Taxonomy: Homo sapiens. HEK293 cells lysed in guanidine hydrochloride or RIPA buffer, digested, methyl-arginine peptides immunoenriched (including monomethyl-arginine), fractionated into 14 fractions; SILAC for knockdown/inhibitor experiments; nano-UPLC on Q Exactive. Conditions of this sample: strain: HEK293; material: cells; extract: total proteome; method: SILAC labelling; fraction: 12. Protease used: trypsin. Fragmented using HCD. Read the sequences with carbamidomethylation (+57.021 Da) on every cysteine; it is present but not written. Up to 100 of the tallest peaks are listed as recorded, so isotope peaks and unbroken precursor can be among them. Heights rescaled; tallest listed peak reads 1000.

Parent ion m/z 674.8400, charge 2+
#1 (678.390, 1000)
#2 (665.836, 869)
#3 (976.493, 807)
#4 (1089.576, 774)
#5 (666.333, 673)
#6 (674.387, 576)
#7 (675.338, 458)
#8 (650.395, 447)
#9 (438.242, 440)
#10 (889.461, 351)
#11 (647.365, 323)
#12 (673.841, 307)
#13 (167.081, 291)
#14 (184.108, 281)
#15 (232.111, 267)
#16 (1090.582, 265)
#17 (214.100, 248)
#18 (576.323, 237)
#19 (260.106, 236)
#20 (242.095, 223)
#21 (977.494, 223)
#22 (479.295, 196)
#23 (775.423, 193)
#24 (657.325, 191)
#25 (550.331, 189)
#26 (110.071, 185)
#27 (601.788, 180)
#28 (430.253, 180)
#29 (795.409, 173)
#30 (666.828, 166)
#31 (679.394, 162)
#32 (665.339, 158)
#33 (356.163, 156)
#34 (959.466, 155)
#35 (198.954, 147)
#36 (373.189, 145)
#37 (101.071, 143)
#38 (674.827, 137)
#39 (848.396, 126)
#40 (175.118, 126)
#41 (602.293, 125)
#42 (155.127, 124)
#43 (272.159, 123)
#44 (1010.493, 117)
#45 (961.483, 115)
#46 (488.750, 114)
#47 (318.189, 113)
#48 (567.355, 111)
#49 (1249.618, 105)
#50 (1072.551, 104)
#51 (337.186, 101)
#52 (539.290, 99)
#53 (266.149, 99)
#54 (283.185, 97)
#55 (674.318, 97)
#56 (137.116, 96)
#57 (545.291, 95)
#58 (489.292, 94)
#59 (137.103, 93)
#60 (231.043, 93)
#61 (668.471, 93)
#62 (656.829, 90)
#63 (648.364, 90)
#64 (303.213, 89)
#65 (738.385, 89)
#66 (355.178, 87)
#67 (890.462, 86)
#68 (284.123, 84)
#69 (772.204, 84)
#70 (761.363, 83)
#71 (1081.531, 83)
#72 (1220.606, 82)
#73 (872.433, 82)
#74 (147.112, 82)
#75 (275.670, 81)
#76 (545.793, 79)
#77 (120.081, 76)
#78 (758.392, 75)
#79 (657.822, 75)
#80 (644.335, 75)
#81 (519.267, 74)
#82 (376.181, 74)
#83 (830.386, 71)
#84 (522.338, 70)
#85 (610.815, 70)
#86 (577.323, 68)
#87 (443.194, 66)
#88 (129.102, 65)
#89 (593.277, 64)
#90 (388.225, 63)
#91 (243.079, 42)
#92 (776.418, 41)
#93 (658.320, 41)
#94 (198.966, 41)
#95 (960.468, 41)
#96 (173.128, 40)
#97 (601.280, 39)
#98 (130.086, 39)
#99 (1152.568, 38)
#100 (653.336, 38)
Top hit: QMLSNQASWRK [firm]
PTMs: none | Elemental formula: C57H93N19O17S | Residues the ladder does not order: none
Labelled peaks: a1 at 101.071, y1-H2O at 129.102, y1-NH3 at 130.086, y1 at 147.112, a2 at 232.111, b2-H2O at 242.095, b2-NH3 at 243.079, b2 at 260.106, y2 at 303.213, b3-H2O at 355.178, b3-NH3 at 356.163, b3 at 373.189, b4-NH3 at 443.194, y8++ at 488.750, y3 at 489.292, y9++ at 545.291, y9++ isotope at 545.793, y4 at 576.323, y4 isotope at 577.323, b10-NH3++ at 593.277, b10++ at 601.788, b10++ isotope at 602.293, y10++ at 610.815, y5 at 647.365, y5 isotope at 648.364, parent-H2O++ at 665.836, parent-H2O++ isotope at 666.333, y6-NH3 at 758.392, y6 at 775.423, y7-NH3 at 872.433, y7 at 889.461, y7 isotope at 890.462, y8-NH3 at 959.466, y8-NH3 isotope at 960.468, y8 at 976.493, y8 isotope at 977.494, y9-NH3 at 1072.551, y9 at 1089.576, y9 isotope at 1090.582, y10 at 1220.606